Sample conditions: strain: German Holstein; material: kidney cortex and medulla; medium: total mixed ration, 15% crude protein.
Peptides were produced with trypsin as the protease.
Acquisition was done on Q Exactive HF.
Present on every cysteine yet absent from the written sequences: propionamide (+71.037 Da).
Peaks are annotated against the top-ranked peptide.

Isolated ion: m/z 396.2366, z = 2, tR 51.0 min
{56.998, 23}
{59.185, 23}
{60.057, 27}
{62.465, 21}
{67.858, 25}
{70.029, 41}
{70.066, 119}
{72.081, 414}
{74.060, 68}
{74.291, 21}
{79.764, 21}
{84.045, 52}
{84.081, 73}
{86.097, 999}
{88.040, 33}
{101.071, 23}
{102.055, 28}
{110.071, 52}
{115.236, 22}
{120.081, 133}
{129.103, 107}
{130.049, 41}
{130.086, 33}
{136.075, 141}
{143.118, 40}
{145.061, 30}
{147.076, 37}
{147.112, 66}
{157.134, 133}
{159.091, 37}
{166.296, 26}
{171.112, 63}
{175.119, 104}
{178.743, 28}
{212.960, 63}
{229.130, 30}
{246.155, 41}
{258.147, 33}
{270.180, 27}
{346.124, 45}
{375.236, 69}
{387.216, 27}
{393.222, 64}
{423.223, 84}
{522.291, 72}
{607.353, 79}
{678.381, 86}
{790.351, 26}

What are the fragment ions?
y1+: 147.112
y3+: 423.223
y4+: 522.291
y6+: 678.381
b2+: 171.112
b3+: 270.180
y1-H2O+: 129.103
y1-NH3+: 130.086
y2-H2O+: 258.147
a2+: 143.118
immonium V: 72.081
immonium E-H2O: 84.045
immonium K-NH3: 84.081
immonium L/I: 86.097
immonium E: 102.055
immonium F: 120.081

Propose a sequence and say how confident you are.
LGVVFEK (confidence 0.95)